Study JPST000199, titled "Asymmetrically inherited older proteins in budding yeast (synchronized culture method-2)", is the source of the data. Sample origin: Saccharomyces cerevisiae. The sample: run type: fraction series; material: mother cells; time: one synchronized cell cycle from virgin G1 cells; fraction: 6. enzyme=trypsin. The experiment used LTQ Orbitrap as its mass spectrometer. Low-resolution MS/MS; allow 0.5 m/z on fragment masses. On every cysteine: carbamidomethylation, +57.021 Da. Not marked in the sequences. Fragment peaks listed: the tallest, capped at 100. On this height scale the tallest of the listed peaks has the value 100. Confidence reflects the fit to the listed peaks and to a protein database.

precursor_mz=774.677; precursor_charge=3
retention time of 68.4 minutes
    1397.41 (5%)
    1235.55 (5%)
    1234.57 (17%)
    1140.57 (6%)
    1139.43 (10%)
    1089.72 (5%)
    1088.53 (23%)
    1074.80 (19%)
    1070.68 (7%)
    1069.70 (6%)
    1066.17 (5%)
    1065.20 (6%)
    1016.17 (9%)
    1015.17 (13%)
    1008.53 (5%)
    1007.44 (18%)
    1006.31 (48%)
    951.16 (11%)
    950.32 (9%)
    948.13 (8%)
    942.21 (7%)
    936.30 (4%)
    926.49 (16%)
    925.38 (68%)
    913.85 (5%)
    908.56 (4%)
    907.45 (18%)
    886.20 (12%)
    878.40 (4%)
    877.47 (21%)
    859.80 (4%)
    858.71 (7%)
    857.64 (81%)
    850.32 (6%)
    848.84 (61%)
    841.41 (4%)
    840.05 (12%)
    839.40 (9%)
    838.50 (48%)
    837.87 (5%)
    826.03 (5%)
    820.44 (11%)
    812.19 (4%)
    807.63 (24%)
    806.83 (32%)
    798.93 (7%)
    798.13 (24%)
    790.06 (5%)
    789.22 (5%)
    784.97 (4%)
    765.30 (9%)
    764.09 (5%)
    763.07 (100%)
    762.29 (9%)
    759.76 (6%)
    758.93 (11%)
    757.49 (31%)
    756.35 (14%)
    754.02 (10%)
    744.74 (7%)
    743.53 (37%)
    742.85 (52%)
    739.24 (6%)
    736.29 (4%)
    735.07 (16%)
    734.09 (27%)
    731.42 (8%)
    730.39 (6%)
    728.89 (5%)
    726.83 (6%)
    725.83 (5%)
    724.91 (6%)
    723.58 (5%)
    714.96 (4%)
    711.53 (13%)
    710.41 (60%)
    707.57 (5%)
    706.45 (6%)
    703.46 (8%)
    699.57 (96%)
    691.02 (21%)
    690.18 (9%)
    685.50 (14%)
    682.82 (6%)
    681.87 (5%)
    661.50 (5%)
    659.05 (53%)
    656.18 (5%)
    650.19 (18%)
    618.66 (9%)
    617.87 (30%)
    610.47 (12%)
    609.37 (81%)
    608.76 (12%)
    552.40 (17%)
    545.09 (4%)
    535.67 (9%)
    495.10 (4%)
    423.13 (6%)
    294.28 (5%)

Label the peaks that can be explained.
[(294.28, "y_2 +LR(+6)"), (609.37, "y_5 +GEE"), (710.41, "y_6 +T"), (838.50, "y_8 +GA"), (925.38, "y_9 +S"), (1088.53, "y_10 +Y"), (545.09, "y_10^2"), (659.05, "y_12^2 +PM"), (723.58, "y_13^2 +E"), (706.45, "b_6"), (1006.31, "b_9 +GNE"), (1234.57, "b_11 +PM"), (617.87, "b_11^2"), (699.57, "b_12^2 +Y"), (742.85, "b_13^2 +S"), (806.83, "b_15^2 +GA"), (857.64, "b_16^2 +T"), (886.20, "b_17^2 +G"), (1015.17, "b_19^2 +EE"), (820.44, "y_8-18"), (907.45, "y_9-18"), (608.76, "b_11-18^2"), (734.09, "b_13-18^2"), (762.29, "b_14-18^2"), (552.40, "y_4 or b_10^2"), (877.47, "b_8 or y_16^2"), (711.53, "y_6 iso1"), (839.40, "y_8 iso1"), (908.56, "y_9-18 iso1"), (926.49, "y_9 iso1"), (1007.44, "b_9 iso1"), (1089.72, "y_10 iso1"), (1235.55, "b_11 iso1")]

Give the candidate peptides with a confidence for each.
- AGYNYHGNEPMYSGATGEELR(+6) 0.99

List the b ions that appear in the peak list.
b6, b9, b11, b12, b13, b15, b16, b17 and b19.

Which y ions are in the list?
y2, y5, y6, y8, y9, y10, y12 and y13.